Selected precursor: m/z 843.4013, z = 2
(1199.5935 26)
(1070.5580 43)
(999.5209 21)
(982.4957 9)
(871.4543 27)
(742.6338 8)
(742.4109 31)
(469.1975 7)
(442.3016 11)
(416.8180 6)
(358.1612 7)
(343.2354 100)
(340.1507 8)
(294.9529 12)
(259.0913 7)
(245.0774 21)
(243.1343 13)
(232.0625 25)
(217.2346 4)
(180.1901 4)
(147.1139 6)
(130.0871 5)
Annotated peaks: 147.1139 y1, 343.2354 y3, 442.3016 y4, 742.4109 y7, 871.4543 y8, 999.5209 y9, 1070.5580 y10, 1199.5935 y11, 245.0774 b2, 358.1612 b3, 130.0871 y1-NH3, 982.4957 y9-NH3, 340.1507 b3-H2O, 469.1975 b4-H2O, 243.1343 internal LE, 259.0913 internal EE
Candidate: EDLEEAQEGQDVPVK
Match confidence: 99%
PTMs: none
Theoretical neutral mass: 1684.7792 Da
Precursor mass error: +5.3 ppm
Cleavages seen: 10 of 14
Protein: Sodium-dependent phosphate transport protein 2B (SLC34A2, O95436)
Location: 646-660
Organism: Homo sapiens
Measured neutral mass: 1684.788 Da

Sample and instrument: The sample is from Homo sapiens. Acquired with HCD fragmentation.